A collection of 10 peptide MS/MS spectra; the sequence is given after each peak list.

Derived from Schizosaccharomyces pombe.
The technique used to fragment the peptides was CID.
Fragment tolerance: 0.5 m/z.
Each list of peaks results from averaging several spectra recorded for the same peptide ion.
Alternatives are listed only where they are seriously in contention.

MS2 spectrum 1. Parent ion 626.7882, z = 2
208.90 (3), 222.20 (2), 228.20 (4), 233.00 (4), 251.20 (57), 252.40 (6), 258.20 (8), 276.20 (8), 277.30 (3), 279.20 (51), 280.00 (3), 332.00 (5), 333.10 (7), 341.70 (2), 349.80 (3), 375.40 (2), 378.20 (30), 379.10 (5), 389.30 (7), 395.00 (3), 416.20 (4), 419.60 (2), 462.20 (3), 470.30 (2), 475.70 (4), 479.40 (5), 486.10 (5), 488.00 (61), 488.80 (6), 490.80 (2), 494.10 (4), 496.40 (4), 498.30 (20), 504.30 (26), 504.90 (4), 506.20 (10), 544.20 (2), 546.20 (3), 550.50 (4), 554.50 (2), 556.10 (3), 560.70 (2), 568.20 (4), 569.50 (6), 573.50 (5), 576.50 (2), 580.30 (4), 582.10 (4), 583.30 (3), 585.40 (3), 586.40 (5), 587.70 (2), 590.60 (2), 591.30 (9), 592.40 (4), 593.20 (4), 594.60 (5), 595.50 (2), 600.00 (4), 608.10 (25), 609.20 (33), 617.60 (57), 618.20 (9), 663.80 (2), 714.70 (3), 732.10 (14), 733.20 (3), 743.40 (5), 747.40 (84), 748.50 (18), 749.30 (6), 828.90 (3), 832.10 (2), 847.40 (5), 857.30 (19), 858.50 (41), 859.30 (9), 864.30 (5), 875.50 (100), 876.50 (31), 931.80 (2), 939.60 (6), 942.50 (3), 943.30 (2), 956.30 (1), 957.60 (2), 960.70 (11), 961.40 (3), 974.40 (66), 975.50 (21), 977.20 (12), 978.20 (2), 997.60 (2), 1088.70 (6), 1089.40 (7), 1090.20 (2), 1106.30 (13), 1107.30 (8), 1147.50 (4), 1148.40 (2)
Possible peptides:
* DYVQNEDIEK (almost certain)
Order not fixed by the main ion series: D1-Y2, N5-E6
Peak assignments: 251.20 a2, 258.20 y2-H2O, 276.20 y2, 279.20 b2, 378.20 b3, 379.10 b3 isotope, 389.30 y3, 488.00 y8++, 504.30 y4, 506.20 b4, 617.60 precursor-H2O++, 747.40 y6, 748.50 y6 isotope, 847.40 b7-NH3, 857.30 y7-H2O, 864.30 b7, 875.50 y7, 876.50 y7 isotope, 974.40 y8, 975.50 y8 isotope, 1089.40 b9-NH3, 1106.30 b9, 1107.30 b9 isotope

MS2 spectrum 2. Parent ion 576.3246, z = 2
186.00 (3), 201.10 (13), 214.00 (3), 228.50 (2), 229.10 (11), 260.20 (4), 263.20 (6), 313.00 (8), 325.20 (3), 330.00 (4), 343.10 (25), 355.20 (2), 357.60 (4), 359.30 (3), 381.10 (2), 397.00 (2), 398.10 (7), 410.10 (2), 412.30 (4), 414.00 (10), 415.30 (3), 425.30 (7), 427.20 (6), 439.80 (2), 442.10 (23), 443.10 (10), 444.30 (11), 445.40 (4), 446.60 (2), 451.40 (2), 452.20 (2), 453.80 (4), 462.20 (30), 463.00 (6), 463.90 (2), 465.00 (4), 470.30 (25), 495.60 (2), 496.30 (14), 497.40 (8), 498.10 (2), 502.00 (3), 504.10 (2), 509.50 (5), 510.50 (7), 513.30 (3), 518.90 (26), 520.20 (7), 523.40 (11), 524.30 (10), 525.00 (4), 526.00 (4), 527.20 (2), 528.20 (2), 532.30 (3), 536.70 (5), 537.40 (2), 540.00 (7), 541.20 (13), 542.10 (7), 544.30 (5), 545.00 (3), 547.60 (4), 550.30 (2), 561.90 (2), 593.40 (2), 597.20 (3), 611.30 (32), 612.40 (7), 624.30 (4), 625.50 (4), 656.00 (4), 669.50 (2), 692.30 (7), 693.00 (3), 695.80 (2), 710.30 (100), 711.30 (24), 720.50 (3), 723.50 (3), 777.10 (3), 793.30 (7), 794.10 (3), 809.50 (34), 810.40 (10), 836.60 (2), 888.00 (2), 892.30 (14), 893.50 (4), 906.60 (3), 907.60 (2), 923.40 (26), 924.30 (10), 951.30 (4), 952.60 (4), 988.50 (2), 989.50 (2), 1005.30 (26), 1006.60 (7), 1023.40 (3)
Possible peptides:
* DLNVVDHVLK (almost certain)
Order not fixed by the main ion series: none
Peak assignments: 201.10 a2, 229.10 b2, 260.20 y2, 343.10 b3, 359.30 y3, 442.10 b4, 462.20 y8++, 496.30 y4, 518.90 y9++, 541.20 b5, 611.30 y5, 612.40 y5 isotope, 692.30 y6-H2O, 710.30 y6, 711.30 y6 isotope, 793.30 b7, 809.50 y7, 810.40 y7 isotope, 892.30 b8, 923.40 y8, 924.30 y8 isotope, 988.50 b9-NH3, 1005.30 b9

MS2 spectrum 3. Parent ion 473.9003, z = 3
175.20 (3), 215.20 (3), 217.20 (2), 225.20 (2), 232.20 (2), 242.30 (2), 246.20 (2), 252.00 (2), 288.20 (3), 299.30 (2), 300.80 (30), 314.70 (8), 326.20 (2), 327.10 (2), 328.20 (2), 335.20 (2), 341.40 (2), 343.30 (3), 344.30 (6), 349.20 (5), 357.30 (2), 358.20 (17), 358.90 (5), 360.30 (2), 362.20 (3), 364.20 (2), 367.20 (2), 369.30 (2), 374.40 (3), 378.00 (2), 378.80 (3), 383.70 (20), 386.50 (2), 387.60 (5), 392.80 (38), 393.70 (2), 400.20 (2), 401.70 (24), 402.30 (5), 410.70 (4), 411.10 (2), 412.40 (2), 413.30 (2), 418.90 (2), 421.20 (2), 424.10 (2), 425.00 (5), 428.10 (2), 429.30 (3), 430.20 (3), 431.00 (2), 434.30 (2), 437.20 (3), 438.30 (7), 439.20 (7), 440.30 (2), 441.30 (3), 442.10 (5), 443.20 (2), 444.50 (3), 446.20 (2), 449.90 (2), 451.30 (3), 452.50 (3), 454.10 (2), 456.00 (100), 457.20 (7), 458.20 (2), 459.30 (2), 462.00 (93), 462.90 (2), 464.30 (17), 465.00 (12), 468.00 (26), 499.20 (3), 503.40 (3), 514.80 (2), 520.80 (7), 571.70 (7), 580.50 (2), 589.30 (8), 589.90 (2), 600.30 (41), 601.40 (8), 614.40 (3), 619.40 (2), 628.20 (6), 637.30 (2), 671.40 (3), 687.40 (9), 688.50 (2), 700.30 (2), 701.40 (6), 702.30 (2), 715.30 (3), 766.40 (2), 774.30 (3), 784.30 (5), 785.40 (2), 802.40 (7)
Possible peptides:
* ELHHESSPENIK (almost certain)
Order not fixed by the main ion series: E1-E5, E9-K12
Peak assignments: 300.80 y5++, 358.20 b6-H2O++, 401.70 b7-H2O++, 468.00 precursor-H2O+++, 503.40 y4, 600.30 y5, 601.40 y5 isotope, 687.40 y6, 688.50 y6 isotope, 774.30 y7

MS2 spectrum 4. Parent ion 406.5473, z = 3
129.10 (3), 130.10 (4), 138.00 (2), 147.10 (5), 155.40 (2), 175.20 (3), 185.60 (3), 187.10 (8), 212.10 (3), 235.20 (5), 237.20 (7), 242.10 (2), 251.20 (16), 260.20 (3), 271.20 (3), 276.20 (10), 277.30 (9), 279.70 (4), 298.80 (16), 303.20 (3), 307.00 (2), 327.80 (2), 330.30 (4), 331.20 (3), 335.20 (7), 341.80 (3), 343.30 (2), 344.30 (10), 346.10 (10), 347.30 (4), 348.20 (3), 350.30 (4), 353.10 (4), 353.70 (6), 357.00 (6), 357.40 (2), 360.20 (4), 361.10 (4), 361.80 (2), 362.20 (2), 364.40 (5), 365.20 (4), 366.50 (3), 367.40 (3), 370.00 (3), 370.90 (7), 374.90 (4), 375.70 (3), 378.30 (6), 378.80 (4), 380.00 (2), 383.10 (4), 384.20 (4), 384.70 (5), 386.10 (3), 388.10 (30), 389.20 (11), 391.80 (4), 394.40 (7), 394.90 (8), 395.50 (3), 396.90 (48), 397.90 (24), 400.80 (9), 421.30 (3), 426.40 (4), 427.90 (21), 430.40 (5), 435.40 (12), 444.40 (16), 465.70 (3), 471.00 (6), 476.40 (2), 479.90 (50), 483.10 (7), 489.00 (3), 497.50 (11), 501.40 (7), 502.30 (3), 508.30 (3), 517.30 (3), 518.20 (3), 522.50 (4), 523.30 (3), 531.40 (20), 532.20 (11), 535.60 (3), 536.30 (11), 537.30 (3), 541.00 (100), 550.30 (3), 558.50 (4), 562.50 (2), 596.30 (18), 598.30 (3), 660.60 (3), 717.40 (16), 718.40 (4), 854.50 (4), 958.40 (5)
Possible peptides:
* HPEHGESLAIK (almost certain)
Order not fixed by the main ion series: G5-E6, L8-A9
Peak assignments: 147.10 y1, 235.20 b2, 251.20 b4++, 260.20 y2, 344.30 b6++, 346.10 b3-H2O, 388.10 b7++, 400.80 precursor-H2O+++, 427.90 y8++, 435.40 b8-H2O++, 444.40 y4 or b8++, 479.90 b9++, 501.40 b4, 502.30 b4 isotope, 531.40 y5, 536.30 b10++, 541.00 y10++, 717.40 y7, 718.40 y7 isotope, 854.50 y8, 958.40 b9

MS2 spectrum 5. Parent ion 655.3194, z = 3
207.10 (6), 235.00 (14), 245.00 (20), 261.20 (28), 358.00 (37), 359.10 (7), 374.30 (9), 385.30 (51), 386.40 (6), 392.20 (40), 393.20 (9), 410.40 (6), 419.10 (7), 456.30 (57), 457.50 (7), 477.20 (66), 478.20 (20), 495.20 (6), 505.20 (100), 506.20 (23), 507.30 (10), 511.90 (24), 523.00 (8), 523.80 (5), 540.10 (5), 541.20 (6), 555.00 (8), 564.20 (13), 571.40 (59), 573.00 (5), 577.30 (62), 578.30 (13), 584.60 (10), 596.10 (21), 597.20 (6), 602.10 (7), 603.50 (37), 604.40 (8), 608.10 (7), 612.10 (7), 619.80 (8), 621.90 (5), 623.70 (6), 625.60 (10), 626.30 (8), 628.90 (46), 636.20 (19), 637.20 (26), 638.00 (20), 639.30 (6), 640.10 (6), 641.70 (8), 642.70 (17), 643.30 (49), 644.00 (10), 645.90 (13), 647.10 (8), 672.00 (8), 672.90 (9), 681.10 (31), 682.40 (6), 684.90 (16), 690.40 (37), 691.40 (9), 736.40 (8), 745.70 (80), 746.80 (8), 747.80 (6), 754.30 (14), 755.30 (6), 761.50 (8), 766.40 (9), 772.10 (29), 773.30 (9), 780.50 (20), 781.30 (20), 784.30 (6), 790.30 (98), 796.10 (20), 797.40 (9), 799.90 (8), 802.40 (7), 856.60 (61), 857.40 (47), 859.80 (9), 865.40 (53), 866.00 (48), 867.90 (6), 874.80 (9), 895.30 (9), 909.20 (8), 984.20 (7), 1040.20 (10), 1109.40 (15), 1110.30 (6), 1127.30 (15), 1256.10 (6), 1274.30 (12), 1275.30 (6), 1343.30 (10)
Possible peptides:
* AYPTYSLDESFSFAPIR (almost certain)
Order not fixed by the main ion series: A1-Y2, P3-T4, L7-S10, P15-I16
Peak assignments: 207.10 a2, 235.00 b2, 385.30 y3, 386.40 y3 isotope, 456.30 y4, 511.90 b9-H2O++, 564.20 b10++, 603.50 y5, 604.40 y5 isotope, 628.90 b11-H2O++, 641.70 y11++, 681.10 b12++, 684.90 y12++, 690.40 y6, 691.40 y6 isotope, 766.40 y13++, 790.30 b14++, 865.40 y15++, 895.30 b16++

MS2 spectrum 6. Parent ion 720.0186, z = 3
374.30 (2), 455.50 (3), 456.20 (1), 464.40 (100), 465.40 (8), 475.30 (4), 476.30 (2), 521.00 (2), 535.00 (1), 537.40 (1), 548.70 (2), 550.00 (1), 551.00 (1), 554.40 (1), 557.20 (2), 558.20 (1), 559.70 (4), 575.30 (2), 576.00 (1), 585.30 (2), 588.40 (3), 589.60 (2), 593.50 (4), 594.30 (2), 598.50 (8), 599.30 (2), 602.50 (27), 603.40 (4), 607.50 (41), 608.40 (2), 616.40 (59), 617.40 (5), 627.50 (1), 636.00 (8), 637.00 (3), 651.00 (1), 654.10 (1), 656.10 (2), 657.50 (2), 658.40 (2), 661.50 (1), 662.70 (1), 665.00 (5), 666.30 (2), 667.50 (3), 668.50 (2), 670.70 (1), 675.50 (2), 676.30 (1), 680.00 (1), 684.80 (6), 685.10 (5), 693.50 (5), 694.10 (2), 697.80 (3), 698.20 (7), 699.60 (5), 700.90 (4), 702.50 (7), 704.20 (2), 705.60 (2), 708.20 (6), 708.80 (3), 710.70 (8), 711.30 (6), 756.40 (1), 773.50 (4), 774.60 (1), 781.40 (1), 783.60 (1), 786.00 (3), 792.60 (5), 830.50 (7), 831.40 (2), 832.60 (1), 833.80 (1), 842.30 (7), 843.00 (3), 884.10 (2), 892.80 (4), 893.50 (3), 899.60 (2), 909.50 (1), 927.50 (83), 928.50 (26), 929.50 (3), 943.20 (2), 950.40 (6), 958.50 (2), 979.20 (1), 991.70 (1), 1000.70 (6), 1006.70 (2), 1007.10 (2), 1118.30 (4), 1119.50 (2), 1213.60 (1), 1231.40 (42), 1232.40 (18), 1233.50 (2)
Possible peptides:
* GTDSDVYNHEIPGGQLTNLK (almost certain)
Order not fixed by the main ion series: G1-T2, D5-V6, N8-E10, G14-Q15, T17-K20
Peak assignments: 464.40 y9++, 475.30 y4, 476.30 y4 isotope, 559.70 b10++, 588.40 y5, 607.50 b11-H2O++, 616.40 b11++, 665.00 b12++, 693.50 b13++, 710.70 y13++, 773.50 y7, 774.60 y7 isotope, 786.00 b15++, 792.60 y14++, 830.50 y8, 831.40 y8 isotope, 899.60 y16++, 927.50 y9, 928.50 y9 isotope, 943.20 y17++, 1000.70 y18++, 1118.30 b10, 1119.50 b10 isotope, 1231.40 b11, 1232.40 b11 isotope

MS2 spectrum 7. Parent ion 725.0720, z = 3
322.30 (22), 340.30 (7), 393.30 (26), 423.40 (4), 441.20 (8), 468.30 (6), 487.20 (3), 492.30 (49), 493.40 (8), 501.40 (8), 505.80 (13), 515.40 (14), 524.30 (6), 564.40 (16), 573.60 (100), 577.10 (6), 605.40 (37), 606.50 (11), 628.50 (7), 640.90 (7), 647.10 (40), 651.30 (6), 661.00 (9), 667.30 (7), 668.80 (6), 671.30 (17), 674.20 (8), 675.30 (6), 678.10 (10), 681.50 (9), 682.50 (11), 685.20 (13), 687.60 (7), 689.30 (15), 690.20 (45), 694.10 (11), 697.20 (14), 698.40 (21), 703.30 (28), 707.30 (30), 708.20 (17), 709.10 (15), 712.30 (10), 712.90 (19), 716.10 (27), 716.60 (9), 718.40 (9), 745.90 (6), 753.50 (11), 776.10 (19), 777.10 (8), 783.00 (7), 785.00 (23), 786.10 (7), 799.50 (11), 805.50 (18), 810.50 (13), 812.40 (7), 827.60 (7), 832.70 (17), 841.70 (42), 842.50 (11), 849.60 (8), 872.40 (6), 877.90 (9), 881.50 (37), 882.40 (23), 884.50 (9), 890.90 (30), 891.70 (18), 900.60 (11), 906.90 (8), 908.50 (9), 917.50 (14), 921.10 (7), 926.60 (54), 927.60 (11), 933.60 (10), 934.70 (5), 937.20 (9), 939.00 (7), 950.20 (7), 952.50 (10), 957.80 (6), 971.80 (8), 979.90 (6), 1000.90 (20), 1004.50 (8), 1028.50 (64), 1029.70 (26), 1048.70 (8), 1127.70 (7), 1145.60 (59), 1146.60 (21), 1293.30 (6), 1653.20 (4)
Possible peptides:
* GATKPLEIAFPDGASILVAFR (almost certain)
Order not fixed by the main ion series: G1-K4, P5-I8, G13-A14, F20-R21
Peak assignments: 322.30 y2, 393.30 y3, 441.20 b9++, 492.30 y4, 493.40 y4 isotope, 505.80 b10-H2O++, 564.40 y11-H2O++, 573.60 y11++, 605.40 y5, 606.50 y5 isotope, 647.10 y12++, 682.50 y13++ or y19+++, 685.20 b14++, 718.40 y6, 776.10 b16-H2O++, 785.00 b16++, 805.50 y7, 810.50 b8, 832.70 b17-H2O++, 841.70 b17++, 881.50 b9, 882.40 b9 isotope, 890.90 b18++, 908.50 y17++, 917.50 b19-H2O++, 926.60 b19++, 933.60 y9, 934.70 y9 isotope, 1028.50 b10, 1029.70 b10 isotope, 1048.70 y10, 1127.70 y11-H2O, 1145.60 y11, 1146.60 y11 isotope

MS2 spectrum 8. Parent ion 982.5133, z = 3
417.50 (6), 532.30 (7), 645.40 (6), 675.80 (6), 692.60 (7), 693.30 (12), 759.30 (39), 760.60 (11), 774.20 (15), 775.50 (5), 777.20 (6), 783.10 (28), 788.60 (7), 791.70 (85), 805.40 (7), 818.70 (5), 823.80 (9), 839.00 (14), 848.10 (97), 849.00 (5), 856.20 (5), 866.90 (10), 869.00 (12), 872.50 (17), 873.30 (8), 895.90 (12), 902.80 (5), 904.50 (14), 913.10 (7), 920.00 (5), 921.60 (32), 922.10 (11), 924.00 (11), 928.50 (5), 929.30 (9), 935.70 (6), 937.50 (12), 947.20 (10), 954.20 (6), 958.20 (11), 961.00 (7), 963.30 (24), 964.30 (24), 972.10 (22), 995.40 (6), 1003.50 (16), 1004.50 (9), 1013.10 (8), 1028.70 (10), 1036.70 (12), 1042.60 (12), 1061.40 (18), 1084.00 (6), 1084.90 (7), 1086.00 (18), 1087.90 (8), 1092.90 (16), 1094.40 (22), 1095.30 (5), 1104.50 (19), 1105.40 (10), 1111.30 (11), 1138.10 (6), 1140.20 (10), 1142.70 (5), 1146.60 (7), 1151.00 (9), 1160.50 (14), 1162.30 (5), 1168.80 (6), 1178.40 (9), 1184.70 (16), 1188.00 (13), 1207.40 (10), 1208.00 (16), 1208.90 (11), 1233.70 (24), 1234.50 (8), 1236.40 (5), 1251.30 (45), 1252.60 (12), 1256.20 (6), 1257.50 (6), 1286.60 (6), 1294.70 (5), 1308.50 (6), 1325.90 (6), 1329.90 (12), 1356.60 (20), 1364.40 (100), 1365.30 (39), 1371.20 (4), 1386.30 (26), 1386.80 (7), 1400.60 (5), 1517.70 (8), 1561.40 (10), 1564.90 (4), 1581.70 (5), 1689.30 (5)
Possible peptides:
* ALQEEGFEVTFLPVQTNGLINLDELR (almost certain)
Order not fixed by the main ion series: A1-E4, G6-F7, P13-Q15, G18-L19, D23-E24
Peak assignments: 532.30 y4, 645.40 y5, 759.30 y6, 775.50 b7, 791.70 y14++, 848.10 y15++, 872.50 y7, 895.90 b16++, 904.50 b8, 921.60 y16++, 972.10 y17++ or b18-H2O++, 1003.50 b9, 1004.50 b9 isotope, 1028.70 b19-H2O++, 1042.60 y9, 1086.00 y19++, 1094.40 b20++, 1104.50 b10, 1105.40 b10 isotope, 1188.00 y21++, 1208.00 b22++, 1251.30 b11, 1252.60 y22++, 1256.20 b23-H2O++, 1257.50 y11, 1329.90 b24++, 1364.40 b12, 1365.30 b12 isotope, 1386.30 b25++, 1581.70 y14

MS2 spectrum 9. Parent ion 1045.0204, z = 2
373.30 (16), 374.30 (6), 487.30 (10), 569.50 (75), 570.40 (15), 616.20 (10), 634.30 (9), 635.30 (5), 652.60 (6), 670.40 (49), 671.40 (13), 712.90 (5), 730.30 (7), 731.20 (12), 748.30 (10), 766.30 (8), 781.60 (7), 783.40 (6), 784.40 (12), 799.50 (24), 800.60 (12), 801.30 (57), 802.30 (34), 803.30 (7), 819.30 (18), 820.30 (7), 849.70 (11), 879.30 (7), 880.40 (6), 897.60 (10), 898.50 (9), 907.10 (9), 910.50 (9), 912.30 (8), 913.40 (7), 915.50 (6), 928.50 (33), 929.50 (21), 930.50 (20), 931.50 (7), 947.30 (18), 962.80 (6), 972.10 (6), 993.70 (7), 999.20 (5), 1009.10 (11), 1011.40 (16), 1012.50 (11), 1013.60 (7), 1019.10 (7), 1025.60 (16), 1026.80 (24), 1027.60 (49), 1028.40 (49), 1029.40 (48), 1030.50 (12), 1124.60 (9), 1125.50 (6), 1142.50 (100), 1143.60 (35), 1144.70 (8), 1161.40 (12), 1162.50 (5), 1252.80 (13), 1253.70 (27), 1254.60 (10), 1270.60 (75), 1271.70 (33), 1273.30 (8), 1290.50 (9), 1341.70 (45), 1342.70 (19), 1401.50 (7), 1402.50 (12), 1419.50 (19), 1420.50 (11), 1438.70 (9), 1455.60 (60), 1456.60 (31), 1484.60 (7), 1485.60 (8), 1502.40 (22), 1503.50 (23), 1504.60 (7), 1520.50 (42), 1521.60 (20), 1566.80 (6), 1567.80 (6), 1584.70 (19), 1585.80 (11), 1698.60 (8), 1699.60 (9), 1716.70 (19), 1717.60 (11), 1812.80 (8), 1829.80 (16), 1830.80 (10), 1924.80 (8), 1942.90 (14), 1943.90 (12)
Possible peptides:
* EFDLENAQVDEETPVLLK (almost certain)
Order not fixed by the main ion series: E1-F2, V9-D10, P14-V15
Peak assignments: 373.30 y3, 487.30 b4-H2O, 569.50 y5, 570.40 y5 isotope, 616.20 b5-H2O, 634.30 b5, 670.40 y6, 671.40 y6 isotope, 730.30 b6-H2O, 731.20 b6-NH3, 748.30 b6, 781.60 y7-H2O, 799.50 y7, 800.60 y7 isotope, 801.30 b7-H2O, 802.30 b7-H2O isotope, 819.30 b7, 820.30 b7 isotope, 849.70 y15++, 907.10 y16++, 910.50 y8-H2O, 928.50 y8, 929.50 y8 isotope, 947.30 b8, 1028.40 b9-H2O, 1124.60 y10-H2O, 1142.50 y10, 1143.60 y10 isotope, 1161.40 b10, 1162.50 b10 isotope, 1270.60 y11, 1271.70 y11 isotope, 1273.30 b11-NH3, 1290.50 b11, 1341.70 y12, 1342.70 y12 isotope, 1401.50 b12-H2O, 1402.50 b12-NH3, 1419.50 b12, 1420.50 b12 isotope, 1438.70 y13-NH3, 1455.60 y13, 1456.60 y13 isotope, 1503.50 b13-NH3, 1504.60 b13-NH3 isotope, 1520.50 b13, 1521.60 b13 isotope, 1566.80 y14-H2O, 1584.70 y14, 1585.80 y14 isotope, 1698.60 b15-H2O, 1699.60 b15-NH3, 1716.70 b15, 1717.60 b15 isotope, 1812.80 y16 or b16-NH3, 1829.80 b16, 1830.80 b16 isotope, 1924.80 b17-H2O, 1942.90 b17, 1943.90 b17 isotope

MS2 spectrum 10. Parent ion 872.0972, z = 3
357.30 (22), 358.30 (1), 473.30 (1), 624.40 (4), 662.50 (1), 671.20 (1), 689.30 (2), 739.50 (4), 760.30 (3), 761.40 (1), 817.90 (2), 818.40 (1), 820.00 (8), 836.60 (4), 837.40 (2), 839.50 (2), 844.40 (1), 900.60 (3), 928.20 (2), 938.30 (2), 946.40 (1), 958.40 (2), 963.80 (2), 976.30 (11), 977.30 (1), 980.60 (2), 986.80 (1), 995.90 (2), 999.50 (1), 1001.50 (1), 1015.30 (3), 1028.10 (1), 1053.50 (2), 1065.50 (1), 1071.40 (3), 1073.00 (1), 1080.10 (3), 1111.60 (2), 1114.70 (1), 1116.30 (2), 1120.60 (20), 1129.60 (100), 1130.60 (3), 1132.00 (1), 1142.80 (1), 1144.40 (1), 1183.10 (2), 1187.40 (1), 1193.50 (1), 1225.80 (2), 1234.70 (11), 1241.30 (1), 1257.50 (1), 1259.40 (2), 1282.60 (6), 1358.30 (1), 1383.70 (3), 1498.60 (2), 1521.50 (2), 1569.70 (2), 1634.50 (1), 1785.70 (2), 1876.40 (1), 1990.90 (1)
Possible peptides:
* DIDESEADTPSVDFILQDPAVPIK (almost certain)
Order not fixed by the main ion series: D1-E6, D8-T9, P10-V12, D13-I15, L16-Q17, P19-A20, P22-I23
Peak assignments: 357.30 y3, 358.30 y3 isotope, 624.40 y6, 689.30 b6, 739.50 y7, 760.30 b7, 761.40 b7 isotope, 820.00 y15++, 958.40 b9-H2O, 963.80 y18++, 976.30 b9, 977.30 b9 isotope, 980.60 y9, 1080.10 b20++, 1120.60 b21-H2O++, 1129.60 b21++, 1225.80 b23-H2O++, 1234.70 b23++, 1259.40 b12, 1990.90 b18